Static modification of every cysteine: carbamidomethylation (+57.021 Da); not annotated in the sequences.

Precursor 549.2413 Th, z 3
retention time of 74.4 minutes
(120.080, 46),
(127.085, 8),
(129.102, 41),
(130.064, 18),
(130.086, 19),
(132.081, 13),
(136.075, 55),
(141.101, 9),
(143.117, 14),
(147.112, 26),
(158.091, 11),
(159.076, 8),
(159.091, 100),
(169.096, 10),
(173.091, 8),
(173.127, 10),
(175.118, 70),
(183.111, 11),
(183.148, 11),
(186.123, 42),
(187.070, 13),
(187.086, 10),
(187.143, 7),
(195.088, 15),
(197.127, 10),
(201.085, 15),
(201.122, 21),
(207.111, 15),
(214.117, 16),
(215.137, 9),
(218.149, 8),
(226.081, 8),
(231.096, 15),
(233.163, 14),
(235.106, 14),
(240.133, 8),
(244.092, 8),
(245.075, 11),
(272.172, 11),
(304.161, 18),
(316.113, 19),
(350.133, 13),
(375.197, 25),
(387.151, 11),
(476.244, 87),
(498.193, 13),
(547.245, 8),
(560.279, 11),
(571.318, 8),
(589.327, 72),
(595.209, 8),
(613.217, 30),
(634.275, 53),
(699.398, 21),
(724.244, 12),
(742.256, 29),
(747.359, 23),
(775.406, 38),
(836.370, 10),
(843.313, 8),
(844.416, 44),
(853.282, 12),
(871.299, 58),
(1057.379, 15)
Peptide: HGSSEDEEWLTAER
How sure: 99%
Calculated monoisotopic mass: 1644.7016 Da | Matched intensity: 48% | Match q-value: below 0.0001 | Organism: Mus musculus | Precursor neutral mass: 1644.702 Da | Residues the ladder does not order: H1-G2, S3-E5
Fragment matches:
175.118,y1
304.161,y2
375.197,y3
476.244,y4
589.327,y5
775.406,y6
195.088,b2
498.193,b5
613.217,b6
742.256,b7
871.299,b8
1057.379,b9
158.091,y1-NH3
571.318,y5-H2O
595.209,b6-H2O
724.244,b7-H2O
843.313,a8
173.091,internal TA
187.143,internal LT-CO
197.127,internal LT-H2O
201.085,internal AE
215.137,internal LT
245.075,internal ED
159.091,imm. W
Likely interfering peptide: NVTELNEPLSNEER (3+), giving b2 214.117, y4 547.245, y5 634.275, y6 747.359, y7 844.416

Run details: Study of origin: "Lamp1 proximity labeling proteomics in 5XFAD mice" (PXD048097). The biological material was derived from Mus musculus. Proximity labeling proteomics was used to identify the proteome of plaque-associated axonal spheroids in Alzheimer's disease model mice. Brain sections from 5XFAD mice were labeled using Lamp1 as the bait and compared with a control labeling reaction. Conditions of this sample: treatment: proximity labeling with Lamp1 bait. Digestion of the proteins employed trypsin. The fragmentation method was HCD, and the measurements were made on Q Exactive.